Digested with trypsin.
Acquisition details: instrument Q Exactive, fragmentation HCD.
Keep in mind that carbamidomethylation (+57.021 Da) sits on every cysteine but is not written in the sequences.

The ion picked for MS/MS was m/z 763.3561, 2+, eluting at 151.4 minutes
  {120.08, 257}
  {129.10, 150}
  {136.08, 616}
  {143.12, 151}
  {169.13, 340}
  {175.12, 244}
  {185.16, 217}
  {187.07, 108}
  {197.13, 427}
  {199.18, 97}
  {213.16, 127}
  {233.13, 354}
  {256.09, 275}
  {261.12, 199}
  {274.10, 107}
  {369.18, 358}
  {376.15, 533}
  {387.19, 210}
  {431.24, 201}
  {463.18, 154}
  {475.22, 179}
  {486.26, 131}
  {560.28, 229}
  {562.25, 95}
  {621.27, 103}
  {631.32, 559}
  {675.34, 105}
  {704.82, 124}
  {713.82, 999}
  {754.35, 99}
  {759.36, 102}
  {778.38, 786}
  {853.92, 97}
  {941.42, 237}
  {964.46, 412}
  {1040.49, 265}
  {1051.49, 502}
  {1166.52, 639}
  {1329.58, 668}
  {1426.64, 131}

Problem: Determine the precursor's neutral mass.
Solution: Using (m/z − 1.00728) × 2, the mass is 1524.698 Da.

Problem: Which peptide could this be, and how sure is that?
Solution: VPYDSWFAEQQR, probability 99%

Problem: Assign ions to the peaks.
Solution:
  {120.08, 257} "imm F"
  {129.10, 150} "?"
  {136.08, 616} "imm Y"
  {143.12, 151} "?"
  {169.13, 340} "a2"
  {175.12, 244} "y1"
  {185.16, 217} "?"
  {187.07, 108} "?"
  {197.13, 427} "b2"
  {199.18, 97} "?"
  {213.16, 127} "?"
  {233.13, 354} "int PY-CO"
  {256.09, 275} "?"
  {261.12, 199} "int PY"
  {274.10, 107} "?"
  {369.18, 358} "?"
  {376.15, 533} "int PYD"
  {387.19, 210} "?"
  {431.24, 201} "y3"
  {463.18, 154} "int PYDS"
  {475.22, 179} "b4"
  {486.26, 131} "?"
  {560.28, 229} "y4"
  {562.25, 95} "b5"
  {621.27, 103} "?"
  {631.32, 559} "y5"
  {675.34, 105} "?"
  {704.82, 124} "y11-H2O^2"
  {713.82, 999} "y11^2"
  {754.35, 99} "precursor-H2O^2"
  {759.36, 102} "?"
  {778.38, 786} "y6"
  {853.92, 97} "?"
  {941.42, 237} "?"
  {964.46, 412} "y7"
  {1040.49, 265} "?"
  {1051.49, 502} "y8"
  {1166.52, 639} "y9"
  {1329.58, 668} "y10"
  {1426.64, 131} "y11"

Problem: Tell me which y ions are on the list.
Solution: y1, y3, y4, y5, y6, y7, y8, y9, y10 and y11.

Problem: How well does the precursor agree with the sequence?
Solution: That is an error of -1.4 ppm, since the calculated m/z is 763.3571.

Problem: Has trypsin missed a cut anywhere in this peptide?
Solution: None.